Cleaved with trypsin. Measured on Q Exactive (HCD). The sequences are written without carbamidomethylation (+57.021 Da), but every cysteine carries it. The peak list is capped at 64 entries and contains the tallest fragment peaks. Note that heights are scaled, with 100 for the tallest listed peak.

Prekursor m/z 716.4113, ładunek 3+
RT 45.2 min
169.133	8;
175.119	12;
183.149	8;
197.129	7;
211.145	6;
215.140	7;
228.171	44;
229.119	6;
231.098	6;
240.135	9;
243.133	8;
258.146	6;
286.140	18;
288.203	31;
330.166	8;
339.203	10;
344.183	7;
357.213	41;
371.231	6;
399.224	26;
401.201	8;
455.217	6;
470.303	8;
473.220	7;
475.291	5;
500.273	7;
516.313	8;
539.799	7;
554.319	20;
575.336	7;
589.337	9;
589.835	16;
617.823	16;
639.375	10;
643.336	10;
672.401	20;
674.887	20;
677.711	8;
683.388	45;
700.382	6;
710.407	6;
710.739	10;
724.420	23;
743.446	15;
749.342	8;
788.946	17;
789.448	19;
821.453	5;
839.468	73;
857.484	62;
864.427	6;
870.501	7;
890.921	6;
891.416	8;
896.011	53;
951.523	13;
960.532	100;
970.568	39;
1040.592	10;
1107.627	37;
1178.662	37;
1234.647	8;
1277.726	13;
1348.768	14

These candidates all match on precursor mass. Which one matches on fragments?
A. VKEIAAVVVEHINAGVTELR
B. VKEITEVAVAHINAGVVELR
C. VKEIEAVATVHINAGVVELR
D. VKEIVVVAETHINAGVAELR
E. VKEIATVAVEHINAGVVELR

B.

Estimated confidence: very strong
Fragment assignments:
175.119: y1
197.129: internal-IT-H2O
211.145: b2-NH3
215.140: internal-IT
228.171: b2
229.119: internal-EV
231.098: internal-TE
240.135: internal-KE-H2O
243.133: internal-EI
258.146: internal-KE
288.203: y2
330.166: internal-TEV
339.203: b3-H2O
344.183: internal-EIT
357.213: b3
371.231: internal-KEI
399.224: internal-EVAV
401.201: internal-TEVA
470.303: b4
473.220: internal-EITE
516.313: y4
554.319: y10(2+)
589.337: b11(2+)
589.835: y11(2+)
639.375: y12(2+)
672.401: y6
674.887: y13(2+)
683.388: y19(3+)
700.382: b6
710.407: p-H2O(3+)
710.739: p-NH3(3+)
724.420: y14(2+)
743.446: y7
788.946: y15(2+)
789.448: y15(2+) isotope
839.468: y16(2+)
857.484: y8
870.501: b8
896.011: y17(2+)
951.523: y18-H2O(2+)
960.532: y18(2+)
970.568: y9
1040.592: b10
1107.627: y10
1178.662: y11
1277.726: y12
1348.768: y13